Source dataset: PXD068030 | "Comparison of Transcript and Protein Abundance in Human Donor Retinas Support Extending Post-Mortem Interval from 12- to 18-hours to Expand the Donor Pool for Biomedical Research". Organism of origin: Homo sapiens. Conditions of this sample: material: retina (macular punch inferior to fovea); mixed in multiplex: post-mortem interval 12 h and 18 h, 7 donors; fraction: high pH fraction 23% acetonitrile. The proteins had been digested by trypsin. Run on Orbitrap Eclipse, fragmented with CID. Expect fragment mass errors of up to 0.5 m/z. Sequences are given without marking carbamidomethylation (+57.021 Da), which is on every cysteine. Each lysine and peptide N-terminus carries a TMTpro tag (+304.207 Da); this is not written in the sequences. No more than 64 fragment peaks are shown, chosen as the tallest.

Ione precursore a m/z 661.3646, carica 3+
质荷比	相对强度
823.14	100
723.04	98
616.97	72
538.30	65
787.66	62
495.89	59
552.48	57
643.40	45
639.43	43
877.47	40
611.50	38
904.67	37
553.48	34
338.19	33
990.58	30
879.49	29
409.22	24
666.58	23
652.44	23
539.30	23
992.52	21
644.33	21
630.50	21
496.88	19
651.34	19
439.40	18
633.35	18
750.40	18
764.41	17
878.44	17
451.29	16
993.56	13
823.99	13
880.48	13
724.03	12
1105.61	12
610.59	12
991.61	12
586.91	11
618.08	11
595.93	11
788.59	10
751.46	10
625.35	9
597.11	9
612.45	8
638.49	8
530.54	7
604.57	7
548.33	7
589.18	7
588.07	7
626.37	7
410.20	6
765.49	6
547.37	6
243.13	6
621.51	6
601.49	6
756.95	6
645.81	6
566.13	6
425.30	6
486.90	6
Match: ETGN(deam)GIILEVLEAYR
Probability: 0.90
Other candidates: none close
Modifications: deamidation on N4
Elemental formula: C82[13C]7H145N19[15N]2O29
Precursor mass error: +1.4 ppm
Matched intensity: 68%
Protein: Protein piccolo (PCLO, Q9Y6V0)
Protein positions: 2307-2321
Taxon: Homo sapiens
Order not shown by the fragments: E1-N4
Peak assignments:
  338.19 y2
  409.22 y3
  410.20 y3 M+1
  439.40 b6(2+)
  486.90 b7-H2O(2+)
  495.89 b7(2+)
  538.30 y4
  539.30 y4 M+1
  552.48 b8(2+)
  616.97 b9(2+)
  633.35 y5-H2O
  638.49 y11(2+)
  651.34 y5
  666.58 b10(2+)
  723.04 b11(2+)
  750.40 y6
  751.46 y6 M+1
  764.41 b5
  765.49 b5 M+1
  787.66 b12(2+)
  823.14 b13(2+)
  877.47 b6
  878.44 b6 M+1
  879.49 y7
  880.48 y7 M+1
  904.67 b14(2+)
  990.58 b7
  991.61 b7 M+1
  992.52 y8
  993.56 y8 M+1
  1105.61 y9